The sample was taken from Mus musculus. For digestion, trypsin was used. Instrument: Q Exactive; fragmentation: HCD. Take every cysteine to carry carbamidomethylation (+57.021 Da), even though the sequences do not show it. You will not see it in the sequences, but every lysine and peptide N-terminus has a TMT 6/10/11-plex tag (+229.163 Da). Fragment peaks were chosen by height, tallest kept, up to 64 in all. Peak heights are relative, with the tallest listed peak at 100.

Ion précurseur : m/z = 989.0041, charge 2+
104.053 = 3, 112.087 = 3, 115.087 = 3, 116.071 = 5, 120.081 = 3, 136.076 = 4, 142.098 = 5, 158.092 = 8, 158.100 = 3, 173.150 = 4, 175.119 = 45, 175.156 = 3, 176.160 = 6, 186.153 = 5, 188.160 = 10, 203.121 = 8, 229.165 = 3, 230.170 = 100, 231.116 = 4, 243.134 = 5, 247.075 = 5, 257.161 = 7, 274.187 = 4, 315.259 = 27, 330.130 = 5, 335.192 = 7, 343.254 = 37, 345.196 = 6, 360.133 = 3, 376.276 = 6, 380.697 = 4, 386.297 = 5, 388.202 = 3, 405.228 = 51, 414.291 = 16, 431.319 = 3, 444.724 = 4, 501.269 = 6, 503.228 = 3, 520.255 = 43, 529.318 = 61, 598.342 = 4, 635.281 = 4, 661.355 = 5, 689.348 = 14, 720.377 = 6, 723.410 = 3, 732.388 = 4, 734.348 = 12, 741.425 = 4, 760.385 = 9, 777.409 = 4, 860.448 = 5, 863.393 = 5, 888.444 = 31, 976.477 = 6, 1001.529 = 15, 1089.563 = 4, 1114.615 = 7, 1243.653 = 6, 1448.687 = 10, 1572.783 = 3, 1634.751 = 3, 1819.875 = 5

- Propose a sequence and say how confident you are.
  LADCAQLLEVDDMVR
Est. probability: 99%

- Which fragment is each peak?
  y1+ 175.119
y2+ 274.187
y3+ 405.228
y4+ 520.255
y5+ 635.281
y6+ 734.348
y7+ 863.393
y8+ 976.477
y9+ 1089.563
y12+ 1448.687
y14+ 1634.751
b1+ 343.254
b2+ 414.291
b3+ 529.318
b4+ 689.348
b5+ 760.385
b6+ 888.444
b7+ 1001.529
b8+ 1114.615
b9+ 1243.653
b12+ 1572.783
y1-NH3+ 158.092
y2-NH3+ 257.161
y3-NH3+ 388.202
y4-NH3+ 503.228
a1+ 315.259
a2+ 386.297
a4+ 661.355
a5+ 732.388
a6+ 860.448
internal MV-CO 203.121
internal MV 231.116
internal LE 243.134
internal DM 247.075
internal VDD 330.130
internal CAQ 360.133
immonium M 104.053
immonium R-NH3 112.087
cleaved tag 230.170